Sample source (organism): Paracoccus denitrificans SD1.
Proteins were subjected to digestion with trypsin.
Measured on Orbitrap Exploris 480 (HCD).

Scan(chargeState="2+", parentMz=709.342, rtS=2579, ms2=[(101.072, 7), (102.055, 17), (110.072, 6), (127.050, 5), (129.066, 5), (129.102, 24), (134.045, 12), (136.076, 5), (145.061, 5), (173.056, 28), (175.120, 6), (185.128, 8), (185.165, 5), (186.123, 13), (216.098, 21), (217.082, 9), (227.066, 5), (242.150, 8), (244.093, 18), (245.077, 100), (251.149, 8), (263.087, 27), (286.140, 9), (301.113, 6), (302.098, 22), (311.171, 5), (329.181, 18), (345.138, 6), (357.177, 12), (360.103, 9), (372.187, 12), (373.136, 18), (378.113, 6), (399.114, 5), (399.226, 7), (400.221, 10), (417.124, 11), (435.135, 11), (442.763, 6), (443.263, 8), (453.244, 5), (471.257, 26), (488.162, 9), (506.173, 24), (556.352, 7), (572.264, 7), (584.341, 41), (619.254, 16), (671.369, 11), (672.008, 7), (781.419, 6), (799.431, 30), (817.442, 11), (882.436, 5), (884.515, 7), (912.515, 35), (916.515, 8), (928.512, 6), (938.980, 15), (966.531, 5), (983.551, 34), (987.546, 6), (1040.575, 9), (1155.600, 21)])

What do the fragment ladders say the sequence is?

Precursor at m/z 709.342 and 2+, hence neutral mass 1416.669 Da.

y series, read from the C-terminus, starting from water plus a proton (19.018):
y1 134.045: +115.027 = D
y2 263.087: +129.042 = E
y3 378.113: +115.026 = D
y4 435.135: +57.022 = G
y5 506.173: +71.038 = A
y6 619.254: +113.081 = L/I
MH+ minus the last y ion: 798.42 = an unresolved gap

Starting from a proton (1.007), the b series reads from the N-terminus:
b2 186.123: +185.116 = a gap (could be G + K, in either order)
b 372.187: +186.064 = a gap (could be W, or A + D, or E + G, in either order)
b 471.257: +99.070 = V
b 584.341: +113.084 = L/I
b 671.369: +87.028 = S
b 799.431: +128.062 = Q
b 912.515: +113.084 = L/I
b 983.551: +71.036 = A
b 1040.575: +57.024 = G
b 1155.600: +115.025 = D
From the final b ion to the whole peptide (MH+ minus water): 244.07 = a gap (could be D + E, in either order)

These steps get as far as [185.116][186.064]VLSQLAGDED, leaving the gaps open. L = Leu or Ile.

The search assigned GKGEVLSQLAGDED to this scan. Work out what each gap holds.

GK accounts for the 185.116 gap (calc. 185.116).
GE accounts for the 186.064 gap (calc. 186.064).
Total: 1416.673 Da calculated, 1416.669 Da from the precursor.

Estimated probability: 99%
Peak annotations: imm Q (101.072), imm E (102.055), internal-AG (129.066), y1 (134.045), internal-GD-CO (145.061), internal-GD (173.056), internal-LA (185.128), b2 (186.123), internal-SQ (216.098), internal-QL (242.150), internal-AGD (244.093), y2-H2O (245.077), y2 (263.087), internal-GEV (286.140), internal-GDE (302.098), internal-LSQ-H2O (311.171), internal-LSQ (329.181), internal-LAGD (357.177), y3-H2O (360.103), b4 (372.187), internal-AGDE (373.136), y3 (378.113), internal-GEVL (399.226), b8^2+ (400.221), y4-H2O (417.124), y4 (435.135), a5 (443.263), b5-H2O (453.244), b5 (471.257), y5-H2O (488.162), y5 (506.173), b6 (584.341), y6 (619.254), b7 (671.369), b8-H2O (781.419), b8 (799.431), a9 (884.515), b9 (912.515), b10-NH3 (966.531), b10 (983.551), b11 (1040.575), b12 (1155.600)